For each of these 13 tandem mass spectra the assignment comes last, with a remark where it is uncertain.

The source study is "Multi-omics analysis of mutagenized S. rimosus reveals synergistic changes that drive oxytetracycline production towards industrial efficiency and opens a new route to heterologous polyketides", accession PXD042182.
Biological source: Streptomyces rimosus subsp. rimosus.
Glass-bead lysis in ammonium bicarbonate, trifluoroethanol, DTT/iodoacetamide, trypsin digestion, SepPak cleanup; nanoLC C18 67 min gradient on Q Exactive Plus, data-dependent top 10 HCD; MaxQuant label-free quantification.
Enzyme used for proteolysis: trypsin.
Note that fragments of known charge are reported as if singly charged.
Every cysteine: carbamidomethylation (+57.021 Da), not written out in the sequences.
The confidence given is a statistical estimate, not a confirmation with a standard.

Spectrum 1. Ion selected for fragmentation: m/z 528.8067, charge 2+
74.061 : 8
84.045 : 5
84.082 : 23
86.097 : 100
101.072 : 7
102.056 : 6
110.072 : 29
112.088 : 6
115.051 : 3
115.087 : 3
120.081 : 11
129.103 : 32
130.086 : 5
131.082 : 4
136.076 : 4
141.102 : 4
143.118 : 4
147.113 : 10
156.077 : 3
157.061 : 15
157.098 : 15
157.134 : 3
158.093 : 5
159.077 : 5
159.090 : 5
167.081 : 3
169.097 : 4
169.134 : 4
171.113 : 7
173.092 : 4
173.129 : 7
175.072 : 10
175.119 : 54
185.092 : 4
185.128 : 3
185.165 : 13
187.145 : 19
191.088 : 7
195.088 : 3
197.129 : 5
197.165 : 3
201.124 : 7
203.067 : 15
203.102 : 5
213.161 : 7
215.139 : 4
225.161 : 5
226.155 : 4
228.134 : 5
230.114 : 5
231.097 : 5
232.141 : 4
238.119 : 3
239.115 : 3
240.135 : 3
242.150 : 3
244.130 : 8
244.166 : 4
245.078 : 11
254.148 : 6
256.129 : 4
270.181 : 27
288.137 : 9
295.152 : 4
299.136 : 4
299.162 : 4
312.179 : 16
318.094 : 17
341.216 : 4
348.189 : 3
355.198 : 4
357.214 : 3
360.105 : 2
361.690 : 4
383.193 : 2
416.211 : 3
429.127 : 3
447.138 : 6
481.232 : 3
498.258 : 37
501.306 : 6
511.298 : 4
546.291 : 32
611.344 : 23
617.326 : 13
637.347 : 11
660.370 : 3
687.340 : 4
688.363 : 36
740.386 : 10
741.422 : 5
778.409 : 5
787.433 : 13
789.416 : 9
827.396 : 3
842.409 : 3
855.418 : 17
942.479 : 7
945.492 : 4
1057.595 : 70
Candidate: GVLVAAPTGSGK
ID confidence: firm
Close rivals: none
PTMs: none
Error: +1.3 ppm
Taxon: Streptomyces rimosus
Matched peaks: y1 +K 147.113 | y4 +GSG 348.189 | y6 +PT 546.291 | y7 +A 617.326 | y8 +A 688.363 | y9 +V 787.433 | b2 +GV 157.098 | b3 +L 270.181 | y1-NH3 130.086 | a2 129.103 | PTG-H2O internal 238.119 | AAP internal 240.135 | VAA internal 242.150 | PTG internal 256.129 | imm(T) 74.061 | imm(K-NH3) 84.082 | imm(L/I) 86.097

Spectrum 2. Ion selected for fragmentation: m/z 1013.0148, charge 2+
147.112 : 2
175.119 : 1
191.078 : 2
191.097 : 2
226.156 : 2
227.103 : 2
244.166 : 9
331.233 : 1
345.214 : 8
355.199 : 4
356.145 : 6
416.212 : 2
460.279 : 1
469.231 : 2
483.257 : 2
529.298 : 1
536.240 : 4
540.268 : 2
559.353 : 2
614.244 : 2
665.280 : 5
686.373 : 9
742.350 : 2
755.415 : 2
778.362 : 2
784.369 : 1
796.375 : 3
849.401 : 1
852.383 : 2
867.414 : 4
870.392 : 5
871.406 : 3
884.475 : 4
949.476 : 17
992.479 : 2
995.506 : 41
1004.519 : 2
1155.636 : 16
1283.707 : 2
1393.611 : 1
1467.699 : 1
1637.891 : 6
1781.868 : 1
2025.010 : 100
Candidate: GGGTDPEKQPSQANVTITPK
ID confidence: good
Close rivals: none
PTMs: none
Error: -1.2 ppm
Taxon: Streptomyces rimosus
Matched peaks: y1 +K 147.112 | y2 +P 244.166 | y3 +T 345.214 | y5 +TI 559.353 | y11 1155.636 | y12 +Q 1283.707 | y15 +PEK 1637.891 | b7 614.244 | b8 +K 742.350 | b9 +Q 870.392 | b16(2+) 784.369 | b18 +IT 1781.868 | y2-H2O 226.156 | b9-H2O 852.383 | p-NH3(2+) 1004.519 | PEK internal 355.199 | PEKQ internal 483.257

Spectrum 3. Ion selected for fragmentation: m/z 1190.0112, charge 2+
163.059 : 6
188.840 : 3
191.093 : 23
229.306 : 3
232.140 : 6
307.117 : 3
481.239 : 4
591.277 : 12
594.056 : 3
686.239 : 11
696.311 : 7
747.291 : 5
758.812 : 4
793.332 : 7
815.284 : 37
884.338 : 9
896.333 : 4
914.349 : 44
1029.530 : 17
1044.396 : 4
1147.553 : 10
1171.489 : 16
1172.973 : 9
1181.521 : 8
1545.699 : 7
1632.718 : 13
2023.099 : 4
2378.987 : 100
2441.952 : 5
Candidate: AYCSGAHSCTHGLVTADTEEGR
ID confidence: tentative
Close rivals: none
Matched peaks: y2 +GR 232.140 | y5 +TEE 591.277 | y11 1147.553 | y14 +CTH 1545.699 | y15 +S 1632.718 | b7 747.291

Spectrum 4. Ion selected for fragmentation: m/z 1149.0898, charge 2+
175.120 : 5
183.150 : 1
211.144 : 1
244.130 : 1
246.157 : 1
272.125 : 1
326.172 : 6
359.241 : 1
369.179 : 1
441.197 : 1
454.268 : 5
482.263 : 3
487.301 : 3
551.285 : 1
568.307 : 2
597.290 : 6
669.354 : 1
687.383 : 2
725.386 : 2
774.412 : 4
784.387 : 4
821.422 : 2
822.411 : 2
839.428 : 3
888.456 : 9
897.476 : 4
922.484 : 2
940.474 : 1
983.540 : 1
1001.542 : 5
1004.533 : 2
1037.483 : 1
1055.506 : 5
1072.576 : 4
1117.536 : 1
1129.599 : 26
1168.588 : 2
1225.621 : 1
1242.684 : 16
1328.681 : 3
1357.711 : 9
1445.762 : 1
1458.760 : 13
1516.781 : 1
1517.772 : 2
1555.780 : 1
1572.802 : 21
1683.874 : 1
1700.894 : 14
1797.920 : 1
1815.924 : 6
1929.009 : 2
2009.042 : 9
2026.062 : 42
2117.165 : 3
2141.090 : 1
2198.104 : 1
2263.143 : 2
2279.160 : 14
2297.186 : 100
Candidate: VGDPLDKNTDIGAINSAEQLAR
ID confidence: firm
Close rivals: none
PTMs: none
Error: -0.4 ppm
Taxon: Streptomyces rimosus
Matched peaks: y1 +R 175.120 | y2 +A 246.157 | y3 +L 359.241 | y4 +Q 487.301 | y6 +AE 687.383 | y7 +S 774.412 | y8 +N 888.456 | y9 +I 1001.542 | y10 +A 1072.576 | y11 +G 1129.599 | y12 +I 1242.684 | y13 +D 1357.711 | y14 +T 1458.760 | y15 +N 1572.802 | y16 +K 1700.894 | y17 +D 1815.924 | y18 +L 1929.009 | y19 +P 2026.062 | y20 +D 2141.090 | y21 +G 2198.104 | b3 +VGD 272.125 | b4 +P 369.179 | b5 +L 482.263 | b6 +D 597.290 | b7 +K 725.386 | b8 +N 839.428 | b9 +T 940.474 | b10 +D 1055.506 | b11 +I 1168.588 | b12 +G 1225.621 | y15-NH3 1555.780 | y16-NH3 1683.874 | y17-H2O 1797.920 | y19-NH3 2009.042 | y19-H2O(2+) 1004.533 | b8-H2O 821.422 | a3 244.130 | a5 454.268 | p 2297.186 | PL-CO internal 183.150 | PL internal 211.144 | DPL internal 326.172 | DPLD internal 441.197 | PLDKN internal 568.307

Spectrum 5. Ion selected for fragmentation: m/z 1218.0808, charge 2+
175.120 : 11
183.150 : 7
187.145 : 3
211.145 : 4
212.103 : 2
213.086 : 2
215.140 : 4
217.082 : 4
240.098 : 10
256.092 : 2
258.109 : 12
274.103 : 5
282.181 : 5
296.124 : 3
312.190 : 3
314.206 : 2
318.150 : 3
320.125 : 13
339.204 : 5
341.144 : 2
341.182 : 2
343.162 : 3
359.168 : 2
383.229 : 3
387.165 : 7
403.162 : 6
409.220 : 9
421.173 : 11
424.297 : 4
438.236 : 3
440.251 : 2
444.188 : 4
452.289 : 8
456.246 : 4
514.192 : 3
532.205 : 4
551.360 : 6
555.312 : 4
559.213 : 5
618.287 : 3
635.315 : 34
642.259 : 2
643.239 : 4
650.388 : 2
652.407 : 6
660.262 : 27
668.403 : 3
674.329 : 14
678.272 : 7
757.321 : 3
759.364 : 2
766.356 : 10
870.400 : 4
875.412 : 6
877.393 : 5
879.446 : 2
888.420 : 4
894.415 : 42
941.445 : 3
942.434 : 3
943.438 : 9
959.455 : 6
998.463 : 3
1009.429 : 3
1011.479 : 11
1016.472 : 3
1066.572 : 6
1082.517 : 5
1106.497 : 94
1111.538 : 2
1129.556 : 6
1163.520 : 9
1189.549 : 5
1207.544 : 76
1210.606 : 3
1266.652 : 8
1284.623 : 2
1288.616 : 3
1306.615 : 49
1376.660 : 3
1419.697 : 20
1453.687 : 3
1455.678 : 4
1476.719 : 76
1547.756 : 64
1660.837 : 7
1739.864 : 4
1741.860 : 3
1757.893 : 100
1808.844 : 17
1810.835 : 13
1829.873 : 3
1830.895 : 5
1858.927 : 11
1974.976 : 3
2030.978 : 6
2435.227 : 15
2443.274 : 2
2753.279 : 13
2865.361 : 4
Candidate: EQFGDTPIAGLVTPDQMPESFR
ID confidence: firm
Close rivals: none
PTMs: none
Error: -0.2 ppm
Taxon: Streptomyces rimosus
Matched peaks: y1 +R 175.120 | y3 +SF 409.220 | y5 +PE 635.315 | y6 +M 766.356 | y7 +Q 894.415 | y9 +PD 1106.497 | y10 +T 1207.544 | y11 +V 1306.615 | y12 +L 1419.697 | y13 +G 1476.719 | y14 +A 1547.756 | y15 +I 1660.837 | y16 +P 1757.893 | y16(2+) 879.446 | y17 +T 1858.927 | y19 +GD 2030.978 | b2 +EQ 258.109 | b6 678.272 | b8 +PI 888.420 | b9 +A 959.455 | b10 +G 1016.472 | b11 +L 1129.556 | y5-NH3 618.287 | y7-NH3 877.393 | b2-H2O 240.098 | b3-H2O 387.165 | b4-H2O 444.188 | b5-H2O 559.213 | b6-H2O 660.262 | b7-H2O 757.321 | b8-H2O 870.400 | b9-H2O 941.445 | b10-H2O 998.463 | b11-H2O 1111.538 | b12-H2O 1210.606 | PI-CO internal 183.150 | PI internal 211.145 | PD internal 213.086 | DT internal 217.082 | GDT-H2O internal 256.092 | GDT internal 274.103 | PIA internal 282.181 | TPI internal 312.190 | LVT internal 314.206 | FGD internal 320.125 | PIAG internal 339.204 | PDQ internal 341.144 | TPIA internal 383.229 | FGDT internal 421.173 | PIAGL internal 452.289 | PIAGLV internal 551.360

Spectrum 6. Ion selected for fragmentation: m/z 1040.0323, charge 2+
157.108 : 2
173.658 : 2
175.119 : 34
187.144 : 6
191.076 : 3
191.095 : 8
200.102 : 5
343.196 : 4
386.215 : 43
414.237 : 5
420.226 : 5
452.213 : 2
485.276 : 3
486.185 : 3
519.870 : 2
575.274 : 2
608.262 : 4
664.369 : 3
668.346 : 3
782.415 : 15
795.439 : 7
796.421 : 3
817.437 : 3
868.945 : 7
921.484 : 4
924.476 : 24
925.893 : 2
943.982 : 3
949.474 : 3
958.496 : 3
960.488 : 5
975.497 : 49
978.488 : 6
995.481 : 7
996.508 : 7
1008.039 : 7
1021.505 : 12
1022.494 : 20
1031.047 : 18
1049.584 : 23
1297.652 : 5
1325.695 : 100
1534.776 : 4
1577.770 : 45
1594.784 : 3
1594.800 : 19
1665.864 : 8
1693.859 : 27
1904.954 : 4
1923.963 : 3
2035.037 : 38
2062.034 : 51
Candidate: TIQAAPGDVNSSRPVAEPNR
ID confidence: good
Close rivals: none
PTMs: none
Error: -0.2 ppm
Taxon: Streptomyces rimosus
Matched peaks: y1 +R 175.119 | y3 +PN 386.215 | y7 782.415 | y12 1325.695 | y15 +PGD 1594.800 | y17(2+) +AA 868.945 | b3 +TIQ 343.196 | b4 +A 414.237 | b5 +A 485.276 | b13 1297.652 | b17 1693.859 | b19 +PN 1904.954 | y1-H2O 157.108 | y6-NH3 668.346 | y8-NH3 921.484 | y15-NH3 1577.770 | b10-H2O 949.474 | b19-H2O(2+) 943.982 | a2 187.144 | a17 1665.864 | QA internal 200.102

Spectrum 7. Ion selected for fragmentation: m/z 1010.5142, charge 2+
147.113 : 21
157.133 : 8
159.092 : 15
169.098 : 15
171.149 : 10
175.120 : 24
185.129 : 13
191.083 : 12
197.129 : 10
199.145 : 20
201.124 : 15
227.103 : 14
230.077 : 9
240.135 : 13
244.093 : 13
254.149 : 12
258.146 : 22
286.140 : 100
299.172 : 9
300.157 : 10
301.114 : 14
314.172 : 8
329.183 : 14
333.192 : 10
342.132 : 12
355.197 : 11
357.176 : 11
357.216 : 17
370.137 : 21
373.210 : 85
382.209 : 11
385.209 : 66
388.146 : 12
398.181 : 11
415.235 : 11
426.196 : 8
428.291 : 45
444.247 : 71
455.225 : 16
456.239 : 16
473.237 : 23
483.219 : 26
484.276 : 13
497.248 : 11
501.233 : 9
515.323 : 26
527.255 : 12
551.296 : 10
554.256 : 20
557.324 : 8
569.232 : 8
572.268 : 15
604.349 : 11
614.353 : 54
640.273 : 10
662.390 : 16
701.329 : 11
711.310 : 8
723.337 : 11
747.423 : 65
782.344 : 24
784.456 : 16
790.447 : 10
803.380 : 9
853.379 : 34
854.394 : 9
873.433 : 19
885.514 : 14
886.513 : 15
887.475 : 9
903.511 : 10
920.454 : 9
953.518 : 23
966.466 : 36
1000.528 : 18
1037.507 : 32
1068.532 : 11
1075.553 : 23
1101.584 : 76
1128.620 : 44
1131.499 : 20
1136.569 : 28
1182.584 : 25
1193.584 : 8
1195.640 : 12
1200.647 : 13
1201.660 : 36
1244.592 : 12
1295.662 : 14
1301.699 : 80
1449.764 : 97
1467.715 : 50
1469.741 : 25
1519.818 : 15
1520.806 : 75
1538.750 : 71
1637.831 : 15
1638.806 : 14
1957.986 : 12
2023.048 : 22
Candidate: AGDGSIAFTVTDTGIGIAPEK
ID confidence: firm
Close rivals: none
PTMs: none
Error: -1.1 ppm
Taxon: Streptomyces rimosus
Matched peaks: y1 +K 147.113 | y3 +PE 373.210 | y4 +A 444.247 | y5 +I 557.324 | y6 +G 614.353 | y8 +GI 784.456 | y9 +T 885.514 | y10 +D 1000.528 | y11 +T 1101.584 | y11(2+) 551.296 | y12 +V 1200.647 | y13 +T 1301.699 | y15 +AF 1519.818 | b3 +AGD 244.093 | b4 +G 301.114 | b5 +S 388.146 | b6 +I 501.233 | b7 +A 572.268 | y2-H2O 258.146 | y3-H2O 355.197 | b5-H2O 370.137 | b6-H2O 483.219 | b7-H2O 554.256 | b8-H2O 701.329 | a6 473.237 | GDG internal 230.077 | GSIA internal 329.183 | y9 iso1 886.513

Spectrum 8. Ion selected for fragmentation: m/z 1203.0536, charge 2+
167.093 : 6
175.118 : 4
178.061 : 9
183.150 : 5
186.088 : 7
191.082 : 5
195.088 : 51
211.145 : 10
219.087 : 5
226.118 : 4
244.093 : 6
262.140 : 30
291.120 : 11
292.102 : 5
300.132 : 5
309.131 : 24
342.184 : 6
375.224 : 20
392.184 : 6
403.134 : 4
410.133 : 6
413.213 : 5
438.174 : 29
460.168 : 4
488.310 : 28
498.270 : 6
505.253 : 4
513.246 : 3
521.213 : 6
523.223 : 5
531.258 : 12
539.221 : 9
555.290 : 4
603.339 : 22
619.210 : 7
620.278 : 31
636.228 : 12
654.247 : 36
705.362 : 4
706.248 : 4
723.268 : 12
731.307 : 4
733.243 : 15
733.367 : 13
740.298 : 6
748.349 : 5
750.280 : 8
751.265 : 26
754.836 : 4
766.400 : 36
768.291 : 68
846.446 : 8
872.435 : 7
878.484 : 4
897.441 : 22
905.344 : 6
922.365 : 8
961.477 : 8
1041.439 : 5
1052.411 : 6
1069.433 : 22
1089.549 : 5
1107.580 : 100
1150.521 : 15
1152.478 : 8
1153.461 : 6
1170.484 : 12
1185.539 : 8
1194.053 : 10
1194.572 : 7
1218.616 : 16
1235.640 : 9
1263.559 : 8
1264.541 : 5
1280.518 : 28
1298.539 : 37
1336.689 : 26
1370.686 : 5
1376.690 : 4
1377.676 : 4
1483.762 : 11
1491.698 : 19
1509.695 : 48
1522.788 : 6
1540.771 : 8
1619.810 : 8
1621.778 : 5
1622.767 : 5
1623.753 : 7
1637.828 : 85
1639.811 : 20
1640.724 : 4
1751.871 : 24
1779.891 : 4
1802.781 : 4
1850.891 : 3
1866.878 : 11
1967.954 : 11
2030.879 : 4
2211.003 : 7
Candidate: GHNETDNPGFTQPLMYDLIDK
ID confidence: firm
Close rivals: none
PTMs: none
Error: -3.3 ppm
Taxon: Streptomyces rimosus
Matched peaks: y2 +DK 262.140 | y3 +I 375.224 | y4 +L 488.310 | y5 +D 603.339 | y6 +Y 766.400 | y7 +M 897.441 | y9 +PL 1107.580 | y10 +Q 1235.640 | y11 +T 1336.689 | y12 +F 1483.762 | y13 +G 1540.771 | y14 +P 1637.828 | y15 +N 1751.871 | y16 +D 1866.878 | y17 +T 1967.954 | b2 +GH 195.088 | b3 +N 309.131 | b4 +E 438.174 | b5 +T 539.221 | b6 +D 654.247 | b7 +N 768.291 | b9 +PG 922.365 | b10 +F 1069.433 | b11 +T 1170.484 | b12 +Q 1298.539 | b14(2+) +PL 754.836 | b16 +MY 1802.781 | b18 +DL 2030.879 | y10-NH3 1218.616 | y12-H2O(2+) 733.367 | y14-H2O 1619.810 | b3-H2O 291.120 | b3-NH3 292.102 | b5-H2O 521.213 | b7-H2O 750.280 | b7-NH3 751.265 | b9-NH3 905.344 | b10-NH3 1052.411 | b11-H2O 1152.478 | b11-NH3 1153.461 | b12-H2O 1280.518 | a2 167.093 | a7 740.298 | a10 1041.439 | p-H2O(2+) 1194.053 | PL-CO internal 183.150 | PL internal 211.145 | QP internal 226.118 | NE internal 244.093 | PLM internal 342.184 | YDL internal 392.184 | NETD internal 460.168 | LMYD internal 523.223 | PGFTQ internal 531.258 | PLMYD internal 620.278

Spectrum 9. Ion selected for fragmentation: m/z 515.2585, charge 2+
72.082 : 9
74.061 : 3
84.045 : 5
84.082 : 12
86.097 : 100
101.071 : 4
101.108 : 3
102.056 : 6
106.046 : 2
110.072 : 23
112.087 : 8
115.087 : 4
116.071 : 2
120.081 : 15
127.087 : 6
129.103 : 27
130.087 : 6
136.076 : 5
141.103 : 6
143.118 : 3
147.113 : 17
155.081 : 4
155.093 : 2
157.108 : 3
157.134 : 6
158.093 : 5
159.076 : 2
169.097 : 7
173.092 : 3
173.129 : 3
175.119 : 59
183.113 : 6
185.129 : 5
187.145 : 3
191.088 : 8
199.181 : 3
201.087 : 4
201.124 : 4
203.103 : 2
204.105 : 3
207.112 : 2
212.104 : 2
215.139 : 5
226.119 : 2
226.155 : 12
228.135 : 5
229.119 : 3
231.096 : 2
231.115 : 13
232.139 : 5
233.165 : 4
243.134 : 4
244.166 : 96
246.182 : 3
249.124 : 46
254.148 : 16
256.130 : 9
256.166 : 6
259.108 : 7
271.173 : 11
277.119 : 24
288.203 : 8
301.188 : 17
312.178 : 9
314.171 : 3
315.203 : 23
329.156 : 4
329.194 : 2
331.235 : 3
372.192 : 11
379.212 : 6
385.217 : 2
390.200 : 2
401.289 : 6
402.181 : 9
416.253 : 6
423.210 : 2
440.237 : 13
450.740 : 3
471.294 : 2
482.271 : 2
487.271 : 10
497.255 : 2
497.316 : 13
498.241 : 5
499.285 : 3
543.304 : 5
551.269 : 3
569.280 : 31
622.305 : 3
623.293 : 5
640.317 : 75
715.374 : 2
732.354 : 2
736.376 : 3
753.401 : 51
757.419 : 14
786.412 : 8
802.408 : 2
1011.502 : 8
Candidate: EFLAEQHR
ID confidence: firm
Close rivals: none
PTMs: none
Error: -1.5 ppm
Taxon: Streptomyces rimosus
Matched peaks: y1 +R 175.119 | y2 +H 312.178 | y3 +Q 440.237 | y4 +E 569.280 | y5 +A 640.317 | y6 +L 753.401 | y7(2+) +F 450.740 | b2 +EF 277.119 | b3 +L 390.200 | y1-H2O 157.108 | y1-NH3 158.093 | y3-NH3 423.210 | y4-H2O 551.269 | y5-H2O 622.305 | y5-NH3 623.293 | y6-NH3 736.376 | b2-H2O 259.108 | b3-H2O 372.192 | a1 102.056 | a2 249.124 | LA-CO internal 157.134 | AE-CO internal 173.092 | LA internal 185.129 | AE internal 201.087 | LAE internal 314.171 | imm(E-H2O) 84.045 | imm(L/I) 86.097 | imm(Q) 101.071 | imm(H) 110.072 | imm(R-NH3) 112.087 | imm(F) 120.081

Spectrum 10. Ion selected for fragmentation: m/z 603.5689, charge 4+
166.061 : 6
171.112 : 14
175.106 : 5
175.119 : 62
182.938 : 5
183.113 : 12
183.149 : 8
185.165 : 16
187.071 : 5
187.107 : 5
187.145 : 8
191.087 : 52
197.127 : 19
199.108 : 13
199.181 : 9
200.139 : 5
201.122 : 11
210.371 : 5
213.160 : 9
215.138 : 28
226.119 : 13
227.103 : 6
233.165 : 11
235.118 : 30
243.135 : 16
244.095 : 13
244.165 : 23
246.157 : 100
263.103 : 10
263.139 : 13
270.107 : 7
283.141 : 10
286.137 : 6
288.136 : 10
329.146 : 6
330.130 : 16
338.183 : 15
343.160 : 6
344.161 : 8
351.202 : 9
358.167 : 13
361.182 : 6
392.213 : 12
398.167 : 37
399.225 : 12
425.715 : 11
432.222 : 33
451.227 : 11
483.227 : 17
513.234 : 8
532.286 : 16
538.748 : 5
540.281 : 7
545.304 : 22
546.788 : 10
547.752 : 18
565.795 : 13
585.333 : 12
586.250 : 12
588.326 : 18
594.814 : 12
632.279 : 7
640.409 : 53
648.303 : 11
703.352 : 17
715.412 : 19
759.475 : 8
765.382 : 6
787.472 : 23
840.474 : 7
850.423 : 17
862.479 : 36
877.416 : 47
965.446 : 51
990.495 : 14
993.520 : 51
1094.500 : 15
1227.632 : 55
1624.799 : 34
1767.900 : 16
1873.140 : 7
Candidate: KLLGIDFPGQDPHMFAVIADAR
ID confidence: firm
Close rivals: none
PTMs: none
Error: -0.1 ppm
Taxon: Streptomyces rimosus
Matched peaks: y1 +R 175.119 | y2 +A 246.157 | y3 +D 361.182 | y4 +A 432.222 | y5 +I 545.304 | y7 +AV 715.412 | y8 +F 862.479 | y9 +M 993.520 | y10(2+) +H 565.795 | y11 +P 1227.632 | y15 1624.799 | b6 640.409 | b7 +F 787.472 | b16 1767.900 | y3-NH3 344.161 | a7 759.475 | LG internal 171.112 | VI-CO internal 185.165 | AD internal 187.071 | VI internal 213.160 | PH internal 235.118 | QD internal 244.095 | DF internal 263.103 | PGQ internal 283.141 | PGQD internal 398.167 | LGID internal 399.225 | PGQDPH internal 632.279

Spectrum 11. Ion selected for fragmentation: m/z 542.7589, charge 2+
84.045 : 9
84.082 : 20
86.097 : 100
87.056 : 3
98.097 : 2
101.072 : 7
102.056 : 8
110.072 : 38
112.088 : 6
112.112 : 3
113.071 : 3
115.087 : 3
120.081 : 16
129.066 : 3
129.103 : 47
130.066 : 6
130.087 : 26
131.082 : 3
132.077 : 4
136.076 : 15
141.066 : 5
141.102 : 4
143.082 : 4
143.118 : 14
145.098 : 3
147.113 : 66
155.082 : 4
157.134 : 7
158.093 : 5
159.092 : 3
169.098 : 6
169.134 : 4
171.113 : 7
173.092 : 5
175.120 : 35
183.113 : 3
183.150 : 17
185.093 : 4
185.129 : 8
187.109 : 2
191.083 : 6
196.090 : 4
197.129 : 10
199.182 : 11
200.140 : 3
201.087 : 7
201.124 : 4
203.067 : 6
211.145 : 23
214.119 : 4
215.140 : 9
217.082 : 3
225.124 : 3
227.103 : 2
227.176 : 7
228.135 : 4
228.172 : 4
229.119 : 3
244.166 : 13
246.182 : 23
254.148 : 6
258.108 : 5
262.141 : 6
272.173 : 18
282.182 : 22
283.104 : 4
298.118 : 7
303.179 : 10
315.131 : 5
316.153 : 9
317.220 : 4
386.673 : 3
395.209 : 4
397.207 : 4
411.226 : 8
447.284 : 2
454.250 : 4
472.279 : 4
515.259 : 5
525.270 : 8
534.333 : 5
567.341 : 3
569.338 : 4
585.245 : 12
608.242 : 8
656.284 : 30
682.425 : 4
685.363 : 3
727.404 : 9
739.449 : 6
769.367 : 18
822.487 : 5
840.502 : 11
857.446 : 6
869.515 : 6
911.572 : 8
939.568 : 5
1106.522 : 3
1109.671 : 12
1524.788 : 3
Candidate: SDLLASCYR
ID confidence: firm
Close rivals: none
PTMs: only the fixed ones
Error: +1.2 ppm
Taxon: Streptomyces rimosus
Matched peaks: y1 +R 175.120 | y4 +SCY 585.245 | y5 +A 656.284 | y6 +L 769.367 | b2 +SD 203.067 | b3 +L 316.153 | y1-NH3 158.093 | b4-H2O 411.226 | imm(L/I) 86.097 | imm(R-NH3) 112.088 | imm(Y) 136.076

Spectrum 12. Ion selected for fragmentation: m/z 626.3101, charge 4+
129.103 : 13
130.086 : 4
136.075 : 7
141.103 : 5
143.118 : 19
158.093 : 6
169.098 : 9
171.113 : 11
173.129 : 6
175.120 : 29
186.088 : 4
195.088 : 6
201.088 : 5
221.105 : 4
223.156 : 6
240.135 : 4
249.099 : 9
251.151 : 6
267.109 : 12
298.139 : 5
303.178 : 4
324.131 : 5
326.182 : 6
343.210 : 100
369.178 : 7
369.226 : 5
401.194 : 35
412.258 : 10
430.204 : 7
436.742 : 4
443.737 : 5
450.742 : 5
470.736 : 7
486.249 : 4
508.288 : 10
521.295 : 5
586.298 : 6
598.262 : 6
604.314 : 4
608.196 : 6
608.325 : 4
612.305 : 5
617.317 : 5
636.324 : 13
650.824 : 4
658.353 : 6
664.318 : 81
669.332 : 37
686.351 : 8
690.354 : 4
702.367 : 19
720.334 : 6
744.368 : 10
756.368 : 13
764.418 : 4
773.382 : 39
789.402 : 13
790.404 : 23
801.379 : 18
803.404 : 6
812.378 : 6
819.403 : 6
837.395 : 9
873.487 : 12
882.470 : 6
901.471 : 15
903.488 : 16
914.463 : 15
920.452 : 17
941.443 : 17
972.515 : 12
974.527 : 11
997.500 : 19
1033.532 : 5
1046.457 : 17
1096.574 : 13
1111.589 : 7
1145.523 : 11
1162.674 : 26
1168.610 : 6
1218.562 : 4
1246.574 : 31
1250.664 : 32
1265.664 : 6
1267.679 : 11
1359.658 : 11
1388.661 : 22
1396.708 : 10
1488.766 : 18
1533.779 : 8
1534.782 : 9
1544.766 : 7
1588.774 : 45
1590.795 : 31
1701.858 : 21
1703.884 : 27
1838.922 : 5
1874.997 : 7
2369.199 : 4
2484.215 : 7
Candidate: DGTRPHHLTVGLYDRDPNDPAR
ID confidence: firm
Close rivals: none
PTMs: none
Error: -1.9 ppm
Taxon: Streptomyces rimosus
Matched peaks: y1 +R 175.120 | y3 +PA 343.210 | y6 +PND 669.332 | y8(2+) +RD 470.736 | y10 +YD 1218.562 | y12 +GL 1388.661 | y13(2+) +V 744.368 | y14 +T 1588.774 | y15 +L 1701.858 | y16 +H 1838.922 | b4 430.204 | b6 +PH 664.318 | b7 +H 801.379 | b7(2+) 401.194 | b8 +L 914.463 | b11(2+) +TVG 586.298 | y1-NH3 158.093 | y3-NH3 326.182 | y21-H2O 2369.199 | b9-H2O 997.500 | b10-H2O 1096.574 | b14-H2O 1544.766 | b14-NH3(2+) 773.382 | a6 636.324 | PA-CO internal 141.103 | GL-CO internal 143.118 | PA internal 169.098 | GL internal 171.113 | HL-CO internal 223.156 | HL internal 251.151 | imm(Y) 136.075

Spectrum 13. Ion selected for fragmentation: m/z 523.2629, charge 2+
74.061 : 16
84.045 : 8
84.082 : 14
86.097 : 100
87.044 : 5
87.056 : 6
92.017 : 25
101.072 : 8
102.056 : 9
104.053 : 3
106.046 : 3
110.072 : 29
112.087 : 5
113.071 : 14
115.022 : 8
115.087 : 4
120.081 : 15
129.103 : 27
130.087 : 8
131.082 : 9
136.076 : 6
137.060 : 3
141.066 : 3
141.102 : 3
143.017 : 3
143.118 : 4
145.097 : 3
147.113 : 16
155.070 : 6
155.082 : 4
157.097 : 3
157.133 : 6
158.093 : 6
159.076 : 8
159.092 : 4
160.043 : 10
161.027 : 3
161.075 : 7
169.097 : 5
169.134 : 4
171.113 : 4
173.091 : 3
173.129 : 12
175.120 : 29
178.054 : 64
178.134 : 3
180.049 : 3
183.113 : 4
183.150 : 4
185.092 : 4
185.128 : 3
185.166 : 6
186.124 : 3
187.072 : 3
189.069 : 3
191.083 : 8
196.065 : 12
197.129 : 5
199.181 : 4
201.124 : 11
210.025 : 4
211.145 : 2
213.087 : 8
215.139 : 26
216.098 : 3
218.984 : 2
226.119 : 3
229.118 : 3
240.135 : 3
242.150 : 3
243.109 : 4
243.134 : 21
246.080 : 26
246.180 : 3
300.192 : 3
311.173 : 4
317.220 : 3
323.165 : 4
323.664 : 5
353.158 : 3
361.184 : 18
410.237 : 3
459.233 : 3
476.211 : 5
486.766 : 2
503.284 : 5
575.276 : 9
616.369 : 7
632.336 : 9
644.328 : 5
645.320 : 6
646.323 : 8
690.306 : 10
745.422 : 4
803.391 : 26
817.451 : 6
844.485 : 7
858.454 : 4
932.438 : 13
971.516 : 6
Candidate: IELDVDGER
ID confidence: firm
Close rivals: none
PTMs: none
Error: +2.4 ppm
Taxon: Streptomyces rimosus
Matched peaks: y1 +R 175.120 | y3 +GE 361.184 | y4 +D 476.211 | y5 +V 575.276 | y6 +D 690.306 | y7 +L 803.391 | y8 +E 932.438 | b2 +IE 243.134 | y1-NH3 158.093 | a2 215.139 | imm(E-H2O) 84.045 | imm(L/I) 86.097 | imm(E) 102.056 | imm(R-NH3) 112.087